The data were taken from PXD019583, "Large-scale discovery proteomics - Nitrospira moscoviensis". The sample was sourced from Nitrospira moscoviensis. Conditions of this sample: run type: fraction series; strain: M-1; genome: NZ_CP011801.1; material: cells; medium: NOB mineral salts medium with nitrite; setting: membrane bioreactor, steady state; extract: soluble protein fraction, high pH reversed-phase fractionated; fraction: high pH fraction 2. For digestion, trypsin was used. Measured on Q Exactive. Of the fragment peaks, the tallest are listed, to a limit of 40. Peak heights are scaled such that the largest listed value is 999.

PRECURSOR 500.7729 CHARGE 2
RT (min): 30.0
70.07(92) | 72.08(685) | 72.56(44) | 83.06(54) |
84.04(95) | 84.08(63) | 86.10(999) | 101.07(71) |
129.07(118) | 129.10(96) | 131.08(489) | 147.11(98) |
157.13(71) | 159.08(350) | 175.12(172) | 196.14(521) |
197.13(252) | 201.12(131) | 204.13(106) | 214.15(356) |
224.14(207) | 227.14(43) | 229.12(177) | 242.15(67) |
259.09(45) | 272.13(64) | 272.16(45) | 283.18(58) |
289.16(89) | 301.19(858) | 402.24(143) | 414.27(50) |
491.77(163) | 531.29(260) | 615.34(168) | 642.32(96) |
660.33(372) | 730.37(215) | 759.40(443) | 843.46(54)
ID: QIVEELNR
Probability: 99%
Chemical formula: C42H73N13O15; Calculated mass: 999.5349 Da; Intensity explained: 55%; Bond coverage: 6 of 7
Fragment matches: 72.08 V immonium, 84.04 E-H2O immonium, 86.10 L/I immonium, 101.07 a1, 175.12 y1, 201.12 int VE-CO, 214.15 a2, 224.14 b2-H2O, 229.12 int VE, 242.15 b2, 259.09 int EE, 272.13 y2-NH3, 289.16 y2, 402.24 y3, 491.77 parent-H2O^2, 531.29 y4, 642.32 y5-H2O, 660.33 y5, 759.40 y6
Another precursor seems to contribute: SALDGGSLPGK (2+, m/z 501.26): 147.11 y1, 159.08 b2, 204.13 y2, 272.16 b3, 301.19 y3, 414.27 y4, 615.34 y7, 730.37 y8, 843.46 y9